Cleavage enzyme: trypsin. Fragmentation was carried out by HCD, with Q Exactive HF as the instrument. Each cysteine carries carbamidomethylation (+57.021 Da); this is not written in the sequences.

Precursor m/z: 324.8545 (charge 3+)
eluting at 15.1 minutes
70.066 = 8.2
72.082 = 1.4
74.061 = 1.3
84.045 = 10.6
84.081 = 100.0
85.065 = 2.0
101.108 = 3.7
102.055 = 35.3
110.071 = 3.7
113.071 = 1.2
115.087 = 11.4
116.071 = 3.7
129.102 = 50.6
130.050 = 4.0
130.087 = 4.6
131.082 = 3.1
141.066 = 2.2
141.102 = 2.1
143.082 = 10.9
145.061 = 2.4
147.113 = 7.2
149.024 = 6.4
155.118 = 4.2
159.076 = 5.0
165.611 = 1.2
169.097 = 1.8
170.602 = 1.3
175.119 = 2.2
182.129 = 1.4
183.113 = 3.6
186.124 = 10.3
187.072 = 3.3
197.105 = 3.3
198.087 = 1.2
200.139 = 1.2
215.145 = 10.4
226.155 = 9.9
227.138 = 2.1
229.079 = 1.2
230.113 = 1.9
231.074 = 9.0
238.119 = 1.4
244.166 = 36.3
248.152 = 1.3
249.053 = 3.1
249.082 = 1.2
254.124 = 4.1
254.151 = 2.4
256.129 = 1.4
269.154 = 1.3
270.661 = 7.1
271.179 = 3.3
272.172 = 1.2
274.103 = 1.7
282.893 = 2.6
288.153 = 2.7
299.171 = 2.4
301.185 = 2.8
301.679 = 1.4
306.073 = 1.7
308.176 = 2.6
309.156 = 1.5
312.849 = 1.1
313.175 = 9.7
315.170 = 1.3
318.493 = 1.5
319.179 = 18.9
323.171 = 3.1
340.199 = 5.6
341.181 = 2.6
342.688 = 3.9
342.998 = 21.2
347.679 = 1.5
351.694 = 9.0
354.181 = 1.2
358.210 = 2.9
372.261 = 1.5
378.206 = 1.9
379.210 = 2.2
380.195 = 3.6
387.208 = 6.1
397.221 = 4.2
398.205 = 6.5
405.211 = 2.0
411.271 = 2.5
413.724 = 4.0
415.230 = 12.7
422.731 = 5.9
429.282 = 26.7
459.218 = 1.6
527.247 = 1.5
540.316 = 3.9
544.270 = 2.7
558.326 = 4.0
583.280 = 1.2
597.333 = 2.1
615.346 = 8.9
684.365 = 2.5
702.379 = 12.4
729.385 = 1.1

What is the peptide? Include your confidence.
KAASGEGKPK
Conf.: confident, 99%

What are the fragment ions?
147.113 is y1, 74.061 is y1^2, 244.166 is y2, 372.261 is y3, 429.282 is y4, 215.145 is y4^2, 558.326 is y5, 615.346 is y6, 308.176 is y6^2, 702.379 is y7, 351.694 is y7^2, 387.208 is y8^2, 422.731 is y9^2, 200.139 is b2, 271.179 is b3, 358.210 is b4, 415.230 is b5, 544.270 is b6, 729.385 is b8, 413.724 is b9^2, 129.102 is y1-H2O, 130.087 is y1-NH3, 226.155 is y2-H2O, 227.138 is y2-NH3, 411.271 is y4-H2O, 540.316 is y5-H2O, 270.661 is y5-H2O^2, 597.333 is y6-H2O, 299.171 is y6-H2O^2, 684.365 is y7-H2O, 342.688 is y7-H2O^2, 378.206 is y8-H2O^2, 182.129 is b2-H2O, 183.113 is b2-NH3, 254.151 is b3-NH3, 340.199 is b4-H2O, 341.181 is b4-NH3, 170.602 is b4-H2O^2, 397.221 is b5-H2O, 398.205 is b5-NH3, 527.247 is b6-NH3, 583.280 is b7-H2O, 405.211 is b9-NH3^2, 101.108 is a1, 319.179 is precursor-NH3^3, 230.113 is int. AAS, 274.103 is int. SGE, 70.066 is immonium P, 84.045 is immonium E-H2O, 84.081 is immonium K-NH3, 102.055 is immonium E

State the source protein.
Histone H1.3 (H1-3, P16402), residues 111 to 120.